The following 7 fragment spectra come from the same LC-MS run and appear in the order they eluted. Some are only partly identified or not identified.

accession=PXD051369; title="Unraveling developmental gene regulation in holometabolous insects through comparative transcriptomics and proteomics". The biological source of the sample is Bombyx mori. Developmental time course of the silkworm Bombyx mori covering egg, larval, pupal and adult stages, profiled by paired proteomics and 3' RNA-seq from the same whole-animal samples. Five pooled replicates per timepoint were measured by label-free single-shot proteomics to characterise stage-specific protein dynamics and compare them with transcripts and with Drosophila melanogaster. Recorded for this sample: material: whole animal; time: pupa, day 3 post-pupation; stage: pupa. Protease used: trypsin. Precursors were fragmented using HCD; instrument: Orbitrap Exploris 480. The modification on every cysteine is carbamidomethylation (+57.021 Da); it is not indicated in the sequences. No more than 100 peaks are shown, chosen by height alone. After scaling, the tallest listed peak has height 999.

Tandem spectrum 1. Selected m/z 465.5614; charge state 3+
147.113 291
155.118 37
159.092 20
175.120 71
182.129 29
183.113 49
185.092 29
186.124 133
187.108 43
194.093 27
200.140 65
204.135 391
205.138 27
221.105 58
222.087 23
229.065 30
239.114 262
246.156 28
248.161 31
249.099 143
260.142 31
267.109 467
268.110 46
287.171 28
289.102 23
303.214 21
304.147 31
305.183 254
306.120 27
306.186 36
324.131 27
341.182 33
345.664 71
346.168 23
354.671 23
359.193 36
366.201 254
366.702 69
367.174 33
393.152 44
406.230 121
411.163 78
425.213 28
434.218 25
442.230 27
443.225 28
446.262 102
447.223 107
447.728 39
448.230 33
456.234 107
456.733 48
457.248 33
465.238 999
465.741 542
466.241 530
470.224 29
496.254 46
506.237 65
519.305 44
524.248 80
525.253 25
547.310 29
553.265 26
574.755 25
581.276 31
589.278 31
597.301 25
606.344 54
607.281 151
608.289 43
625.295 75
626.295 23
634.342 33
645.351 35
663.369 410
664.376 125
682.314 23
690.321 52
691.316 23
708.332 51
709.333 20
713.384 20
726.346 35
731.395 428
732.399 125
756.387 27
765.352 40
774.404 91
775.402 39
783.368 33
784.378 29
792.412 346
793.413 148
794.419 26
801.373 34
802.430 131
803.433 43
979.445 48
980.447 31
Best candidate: unidentified
Part of the spectrum fits: HEGSLTTGK (2+, m/z 465.24): y1 147.113, y2 204.135, b2 267.109, y3 305.183, b3 324.131, y4 406.230, b4 411.163, b5 524.248, y6 606.344, b6 625.295, y7 663.369, b7 726.346, b8 783.368, y8 792.412

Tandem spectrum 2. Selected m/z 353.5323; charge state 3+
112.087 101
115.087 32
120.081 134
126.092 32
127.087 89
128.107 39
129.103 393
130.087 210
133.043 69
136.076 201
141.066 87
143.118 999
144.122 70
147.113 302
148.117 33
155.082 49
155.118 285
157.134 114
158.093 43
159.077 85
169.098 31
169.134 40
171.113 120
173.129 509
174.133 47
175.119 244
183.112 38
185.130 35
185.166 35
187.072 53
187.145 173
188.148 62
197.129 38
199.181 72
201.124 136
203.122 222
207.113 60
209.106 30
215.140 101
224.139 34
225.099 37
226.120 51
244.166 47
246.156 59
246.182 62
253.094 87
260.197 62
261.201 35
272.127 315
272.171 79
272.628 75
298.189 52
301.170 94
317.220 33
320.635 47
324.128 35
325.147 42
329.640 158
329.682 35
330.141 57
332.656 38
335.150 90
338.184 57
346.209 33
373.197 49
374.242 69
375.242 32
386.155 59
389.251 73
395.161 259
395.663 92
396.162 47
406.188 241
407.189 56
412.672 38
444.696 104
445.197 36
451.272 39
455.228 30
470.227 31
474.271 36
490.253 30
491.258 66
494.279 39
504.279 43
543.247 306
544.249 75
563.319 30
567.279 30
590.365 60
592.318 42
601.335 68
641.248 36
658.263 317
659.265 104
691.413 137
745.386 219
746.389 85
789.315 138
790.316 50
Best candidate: unassigned

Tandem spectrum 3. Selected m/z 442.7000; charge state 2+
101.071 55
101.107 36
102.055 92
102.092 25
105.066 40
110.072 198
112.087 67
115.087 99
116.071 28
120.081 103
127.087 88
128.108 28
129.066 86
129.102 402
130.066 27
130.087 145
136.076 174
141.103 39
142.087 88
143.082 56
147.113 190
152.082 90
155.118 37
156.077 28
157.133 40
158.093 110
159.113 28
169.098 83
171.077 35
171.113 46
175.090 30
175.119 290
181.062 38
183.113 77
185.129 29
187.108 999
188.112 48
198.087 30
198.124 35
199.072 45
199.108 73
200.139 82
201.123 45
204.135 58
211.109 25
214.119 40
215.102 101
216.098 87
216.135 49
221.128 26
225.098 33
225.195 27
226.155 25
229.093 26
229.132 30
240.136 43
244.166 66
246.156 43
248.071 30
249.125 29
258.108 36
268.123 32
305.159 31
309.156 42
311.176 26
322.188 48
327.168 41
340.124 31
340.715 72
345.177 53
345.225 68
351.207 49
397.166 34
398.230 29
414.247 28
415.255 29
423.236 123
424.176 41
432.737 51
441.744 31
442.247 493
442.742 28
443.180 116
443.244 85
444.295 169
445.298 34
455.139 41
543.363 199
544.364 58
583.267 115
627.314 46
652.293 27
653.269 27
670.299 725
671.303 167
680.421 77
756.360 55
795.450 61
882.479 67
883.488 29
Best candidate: DVSCTFR
Confidence: very likely
Calculated monoisotopic mass: 883.3858 Da | Precursor error: -0.4 ppm
Fragment matches:
y1 +R	175.119
y2 +F	322.188
y3 +T	423.236
y4 +C	583.267
y5 +S	670.299
b2 +DV	215.102
y1-NH3	158.093
y2-NH3	305.159
y5-H2O	652.293
y5-NH3	653.269
a2	187.108
immonium R-NH3	112.087
immonium F	120.081
a2 isotope	188.112
y5 isotope	671.303

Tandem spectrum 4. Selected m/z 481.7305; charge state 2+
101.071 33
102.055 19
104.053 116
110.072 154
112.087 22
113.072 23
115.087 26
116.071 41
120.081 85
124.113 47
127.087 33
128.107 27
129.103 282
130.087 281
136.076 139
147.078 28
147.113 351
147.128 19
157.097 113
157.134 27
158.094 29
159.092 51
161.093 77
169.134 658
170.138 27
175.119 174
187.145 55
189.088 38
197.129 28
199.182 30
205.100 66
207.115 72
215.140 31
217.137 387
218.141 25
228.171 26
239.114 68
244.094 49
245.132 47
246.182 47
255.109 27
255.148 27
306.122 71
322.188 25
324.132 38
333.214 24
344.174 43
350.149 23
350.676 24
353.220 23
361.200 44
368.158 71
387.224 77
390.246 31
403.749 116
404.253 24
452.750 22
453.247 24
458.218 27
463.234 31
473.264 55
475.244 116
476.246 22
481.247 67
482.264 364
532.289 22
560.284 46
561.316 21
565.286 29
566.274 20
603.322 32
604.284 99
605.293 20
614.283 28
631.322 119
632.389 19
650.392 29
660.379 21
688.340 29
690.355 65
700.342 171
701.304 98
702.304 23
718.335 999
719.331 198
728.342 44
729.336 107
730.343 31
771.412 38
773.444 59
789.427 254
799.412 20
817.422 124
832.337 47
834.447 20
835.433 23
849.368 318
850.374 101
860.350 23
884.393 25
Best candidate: LMNENWR
Confidence: very likely
Calculated monoisotopic mass: 961.4440 Da | Precursor error: +2.6 ppm
Fragment matches:
y1 +R	175.119
y2 +W	361.200
y3 +N	475.244
y4 +E	604.284
y6 +MN	849.368
b2 +LM	245.132
y1-NH3	158.094
y2-NH3	344.174
y3-NH3	458.218
y5-NH3	701.304
y6-NH3	832.337
a2	217.137
immonium E	102.055
immonium M	104.053
immonium R-NH3	112.087
immonium W	159.092
a2 isotope	218.141
y3 isotope	476.246
y4 isotope	605.293
y5-NH3 isotope	702.304
y6 isotope	850.374

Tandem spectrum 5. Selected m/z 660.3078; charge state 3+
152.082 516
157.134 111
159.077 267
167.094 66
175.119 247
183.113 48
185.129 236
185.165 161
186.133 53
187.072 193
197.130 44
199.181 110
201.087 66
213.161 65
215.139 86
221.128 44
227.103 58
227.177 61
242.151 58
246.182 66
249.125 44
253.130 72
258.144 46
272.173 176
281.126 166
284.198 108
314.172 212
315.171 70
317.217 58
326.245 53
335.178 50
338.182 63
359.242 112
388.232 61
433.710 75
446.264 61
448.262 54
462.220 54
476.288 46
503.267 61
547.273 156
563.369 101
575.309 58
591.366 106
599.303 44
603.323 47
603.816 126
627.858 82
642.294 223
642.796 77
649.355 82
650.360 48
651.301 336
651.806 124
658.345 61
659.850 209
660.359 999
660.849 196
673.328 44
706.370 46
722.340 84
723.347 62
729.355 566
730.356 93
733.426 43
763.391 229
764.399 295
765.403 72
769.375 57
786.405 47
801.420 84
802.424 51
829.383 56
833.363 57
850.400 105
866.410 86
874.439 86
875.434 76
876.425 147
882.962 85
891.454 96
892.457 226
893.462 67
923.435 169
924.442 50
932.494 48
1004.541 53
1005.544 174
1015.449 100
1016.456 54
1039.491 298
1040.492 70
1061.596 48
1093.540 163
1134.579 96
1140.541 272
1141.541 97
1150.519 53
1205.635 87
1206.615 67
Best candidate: unidentified
Part of the spectrum fits: GETFVHTNELQM[Oxidation]EEAVK (3+, m/z 659.98): b2 187.072, y2 246.182, y3 317.217, y4 446.264, y6 722.340, y7 850.400, b9 1015.449

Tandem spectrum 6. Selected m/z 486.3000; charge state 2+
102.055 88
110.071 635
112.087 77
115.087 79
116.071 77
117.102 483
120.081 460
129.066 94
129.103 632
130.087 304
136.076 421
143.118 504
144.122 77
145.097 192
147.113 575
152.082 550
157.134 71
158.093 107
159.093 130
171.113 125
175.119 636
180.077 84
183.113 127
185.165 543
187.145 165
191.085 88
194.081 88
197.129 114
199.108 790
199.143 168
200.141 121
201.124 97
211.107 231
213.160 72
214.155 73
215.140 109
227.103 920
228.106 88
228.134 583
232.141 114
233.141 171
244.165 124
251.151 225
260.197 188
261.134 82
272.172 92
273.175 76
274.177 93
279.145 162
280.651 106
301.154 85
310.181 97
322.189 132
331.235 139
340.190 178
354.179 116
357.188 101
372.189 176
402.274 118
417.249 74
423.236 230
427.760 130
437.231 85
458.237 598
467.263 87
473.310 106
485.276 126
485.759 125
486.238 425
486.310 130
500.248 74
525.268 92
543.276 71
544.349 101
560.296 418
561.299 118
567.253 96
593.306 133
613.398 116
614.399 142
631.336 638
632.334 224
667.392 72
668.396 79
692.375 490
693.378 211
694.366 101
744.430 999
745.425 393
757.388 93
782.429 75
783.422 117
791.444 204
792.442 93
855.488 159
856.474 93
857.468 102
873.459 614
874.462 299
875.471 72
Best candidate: VQLSAAAALK
Confidence: very likely
Calculated monoisotopic mass: 970.5811 Da | Precursor error: +4.4 ppm
Fragment matches:
y1 +K	147.113
y2 +L	260.197
y3 +A	331.235
y4 +A	402.274
y5 +A	473.310
y6 +A	544.349
b2 +VQ	228.134
y1-H2O	129.103
y1-NH3	130.087
y9-H2O++	427.760
b2-NH3	211.107
a2	200.141

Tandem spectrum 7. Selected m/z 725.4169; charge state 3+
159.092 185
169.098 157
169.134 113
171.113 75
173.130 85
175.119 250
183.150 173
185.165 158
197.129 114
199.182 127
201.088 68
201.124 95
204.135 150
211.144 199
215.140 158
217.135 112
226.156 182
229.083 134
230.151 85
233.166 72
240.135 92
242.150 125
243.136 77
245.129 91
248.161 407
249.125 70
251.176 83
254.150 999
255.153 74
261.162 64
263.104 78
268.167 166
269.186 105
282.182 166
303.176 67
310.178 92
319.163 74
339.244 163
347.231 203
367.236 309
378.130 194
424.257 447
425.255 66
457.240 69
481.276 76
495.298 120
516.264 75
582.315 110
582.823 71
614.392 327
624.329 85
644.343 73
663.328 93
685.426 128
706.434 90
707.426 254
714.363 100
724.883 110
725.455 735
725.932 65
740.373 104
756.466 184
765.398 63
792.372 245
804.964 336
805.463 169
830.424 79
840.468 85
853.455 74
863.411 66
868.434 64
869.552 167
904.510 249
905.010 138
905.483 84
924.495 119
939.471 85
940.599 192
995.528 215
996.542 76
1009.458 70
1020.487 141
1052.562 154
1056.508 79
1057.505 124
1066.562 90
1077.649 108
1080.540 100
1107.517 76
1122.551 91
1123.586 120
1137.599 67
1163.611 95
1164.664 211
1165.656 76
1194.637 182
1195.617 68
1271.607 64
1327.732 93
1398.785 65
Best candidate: none found